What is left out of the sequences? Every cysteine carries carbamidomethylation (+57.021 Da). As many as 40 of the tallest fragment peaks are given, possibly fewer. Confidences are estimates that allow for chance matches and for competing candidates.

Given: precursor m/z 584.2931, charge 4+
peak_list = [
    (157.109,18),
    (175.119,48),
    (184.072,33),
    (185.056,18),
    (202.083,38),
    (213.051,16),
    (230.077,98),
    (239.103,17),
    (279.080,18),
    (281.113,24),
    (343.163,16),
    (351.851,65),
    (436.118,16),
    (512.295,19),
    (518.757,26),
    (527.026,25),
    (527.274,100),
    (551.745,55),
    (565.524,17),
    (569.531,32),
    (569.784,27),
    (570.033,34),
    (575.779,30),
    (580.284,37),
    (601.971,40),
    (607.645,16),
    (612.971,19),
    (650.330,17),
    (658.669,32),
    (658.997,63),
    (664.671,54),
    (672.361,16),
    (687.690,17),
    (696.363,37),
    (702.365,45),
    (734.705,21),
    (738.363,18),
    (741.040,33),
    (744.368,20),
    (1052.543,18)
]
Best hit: NDLGNPRGTLQDGTRRFTCR, 90%
Calculated mass: 2333.1407 Da | Share of listed intensity explained: 46% | Bonds covered: 5 of 19 | Protein match: All-trans-retinol dehydrogenase [NAD(+)] ADH1B (ADH1B, P00325) | Residues: 115-134 | Protein's organism: Homo sapiens | Observed mass: 2333.143 Da
Peaks accounted for: 157.109 [y1-H2O] | 175.119 [y1] | 202.083 [a2] | 213.051 [b2-NH3] | 230.077 [b2] | 343.163 [b3] | 351.851 [y8^3+] | 518.757 [y8-NH3^2+] | 527.026 [y18^4+] | 527.274 [y8^2+] | 575.779 [y9-H2O^2+] | 607.645 [y15^3+] | 664.671 [y17^3+] | 702.365 [y18^3+]

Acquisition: Source species: Homo sapiens. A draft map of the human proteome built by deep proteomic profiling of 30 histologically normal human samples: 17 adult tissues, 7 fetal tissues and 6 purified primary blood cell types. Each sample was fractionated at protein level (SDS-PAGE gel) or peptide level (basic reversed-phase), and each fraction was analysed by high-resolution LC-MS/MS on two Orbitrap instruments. Sample conditions: clinical group: histologically normal; time: adult; material: gallbladder; extract: basic reversed-phase peptide fractionation; method: basic reversed-phase fractionation, LTQ Orbitrap Elite; fraction: 10. Proteolysis was carried out with trypsin. Precursors were fragmented using HCD.